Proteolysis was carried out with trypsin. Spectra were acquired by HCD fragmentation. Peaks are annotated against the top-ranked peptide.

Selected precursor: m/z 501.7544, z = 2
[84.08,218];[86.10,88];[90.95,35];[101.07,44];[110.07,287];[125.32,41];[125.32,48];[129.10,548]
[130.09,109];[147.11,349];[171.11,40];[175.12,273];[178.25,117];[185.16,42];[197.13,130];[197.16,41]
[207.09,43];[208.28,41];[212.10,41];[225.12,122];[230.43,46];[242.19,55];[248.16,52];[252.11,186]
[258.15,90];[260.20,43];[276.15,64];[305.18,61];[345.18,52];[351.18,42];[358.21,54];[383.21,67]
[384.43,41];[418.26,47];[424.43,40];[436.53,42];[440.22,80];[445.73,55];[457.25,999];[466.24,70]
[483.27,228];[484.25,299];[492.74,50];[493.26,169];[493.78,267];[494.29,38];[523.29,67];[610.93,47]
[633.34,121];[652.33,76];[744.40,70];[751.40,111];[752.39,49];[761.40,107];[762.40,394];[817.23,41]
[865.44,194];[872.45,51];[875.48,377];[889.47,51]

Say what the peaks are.
147.11 y1, 248.16 y2, 523.29 y4, 652.33 y5, 751.40 y6, 865.44 y7, 252.11 b2, 351.18 b3, 129.10 y1-H2O, 130.09 y1-NH3, 358.21 y3-H2O, 492.74 precursor-H2O(2+), 84.08 immonium K-NH3, 101.07 immonium Q, 110.07 immonium H

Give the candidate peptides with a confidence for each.
1. HNVEFQTK: near certain

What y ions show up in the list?
y1, y2, y4, y5, y6 and y7.